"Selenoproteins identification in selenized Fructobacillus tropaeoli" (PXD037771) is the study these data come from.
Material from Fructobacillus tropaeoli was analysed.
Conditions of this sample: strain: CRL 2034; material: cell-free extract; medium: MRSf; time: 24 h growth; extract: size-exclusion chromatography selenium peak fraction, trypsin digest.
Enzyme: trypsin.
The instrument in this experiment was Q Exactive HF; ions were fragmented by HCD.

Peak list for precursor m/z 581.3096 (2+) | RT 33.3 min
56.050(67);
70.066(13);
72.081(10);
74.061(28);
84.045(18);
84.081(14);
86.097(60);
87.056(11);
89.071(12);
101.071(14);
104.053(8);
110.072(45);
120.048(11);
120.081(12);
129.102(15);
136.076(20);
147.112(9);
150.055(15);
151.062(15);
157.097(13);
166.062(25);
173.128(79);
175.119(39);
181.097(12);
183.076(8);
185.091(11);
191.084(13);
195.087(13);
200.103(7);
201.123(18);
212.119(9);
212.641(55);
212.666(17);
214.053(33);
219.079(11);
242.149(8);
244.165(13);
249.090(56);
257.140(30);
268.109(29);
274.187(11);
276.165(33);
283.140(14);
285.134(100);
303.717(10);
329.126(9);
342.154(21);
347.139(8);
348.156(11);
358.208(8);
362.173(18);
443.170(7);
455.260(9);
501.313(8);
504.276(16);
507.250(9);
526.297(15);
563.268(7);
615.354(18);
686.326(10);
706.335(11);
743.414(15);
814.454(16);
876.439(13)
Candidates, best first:
#1 SLM(ox)AQNNLVR | 90%
Chemical formula: C47H84N16O16S
Monoisotopic mass: 1160.5972 Da
Precursor error: +6.4 ppm
Bond coverage: 7 of 9
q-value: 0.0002
From protein: Integral membrane protein (FTRO_0031460, A0A3F3H0M9)
Location: 5-14
Residues whose order the peaks leave open: S1-L2, N7-L8
Fragment assignments:
72.081,V immonium
84.045,Q-NH3 immonium
86.097,L/I immonium
87.056,N immonium
101.071,Q immonium
104.053,M immonium
173.128,a(2)
175.119,y(1)
201.123,b(2)
274.187,y(2)
347.139,int. M(ox)AQ
348.156,b(3)
501.313,y(4)
615.354,y(5)
743.414,y(6)
814.454,y(7)